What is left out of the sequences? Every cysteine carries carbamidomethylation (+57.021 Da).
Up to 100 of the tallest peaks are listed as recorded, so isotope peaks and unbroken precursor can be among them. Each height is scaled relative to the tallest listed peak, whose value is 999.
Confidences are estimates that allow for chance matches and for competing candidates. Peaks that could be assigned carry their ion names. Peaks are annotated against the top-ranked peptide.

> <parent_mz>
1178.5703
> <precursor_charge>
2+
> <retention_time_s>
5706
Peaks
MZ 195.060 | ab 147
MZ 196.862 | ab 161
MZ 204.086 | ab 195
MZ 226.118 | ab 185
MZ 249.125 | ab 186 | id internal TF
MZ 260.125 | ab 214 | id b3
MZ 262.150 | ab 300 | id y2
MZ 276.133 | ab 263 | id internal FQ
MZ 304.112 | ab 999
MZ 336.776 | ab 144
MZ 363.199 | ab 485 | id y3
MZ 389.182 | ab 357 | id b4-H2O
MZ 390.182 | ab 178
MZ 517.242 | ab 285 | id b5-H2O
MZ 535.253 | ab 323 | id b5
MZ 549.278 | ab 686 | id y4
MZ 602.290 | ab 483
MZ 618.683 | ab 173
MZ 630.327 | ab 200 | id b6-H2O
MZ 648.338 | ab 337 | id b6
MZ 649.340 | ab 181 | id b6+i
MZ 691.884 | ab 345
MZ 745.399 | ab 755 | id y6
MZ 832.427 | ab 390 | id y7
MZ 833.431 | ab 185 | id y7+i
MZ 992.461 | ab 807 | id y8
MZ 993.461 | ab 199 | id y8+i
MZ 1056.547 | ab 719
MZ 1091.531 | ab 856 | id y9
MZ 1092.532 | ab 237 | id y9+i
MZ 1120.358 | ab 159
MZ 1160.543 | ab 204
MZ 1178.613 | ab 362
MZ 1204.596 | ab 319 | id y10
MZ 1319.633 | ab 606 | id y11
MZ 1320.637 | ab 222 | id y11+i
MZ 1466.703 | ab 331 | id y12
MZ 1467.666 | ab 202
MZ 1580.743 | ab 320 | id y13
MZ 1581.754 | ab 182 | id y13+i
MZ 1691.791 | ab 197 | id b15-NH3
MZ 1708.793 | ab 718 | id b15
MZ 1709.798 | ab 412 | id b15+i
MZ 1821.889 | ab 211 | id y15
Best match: SATFQIQNFDIVCSPVWTSR
Estimated probability: 0.99
PTMs: only the fixed ones
Mass error: -2.4 ppm
Share of listed intensity explained: 70%
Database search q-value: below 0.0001
Measured neutral mass: 2355.126 Da
Stretches of unproven order: S1-T3, F4-Q5, S19-R20

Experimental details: Sample species: Bos taurus. Protease: trypsin. Data were collected with HCD fragmentation on Q Exactive HF.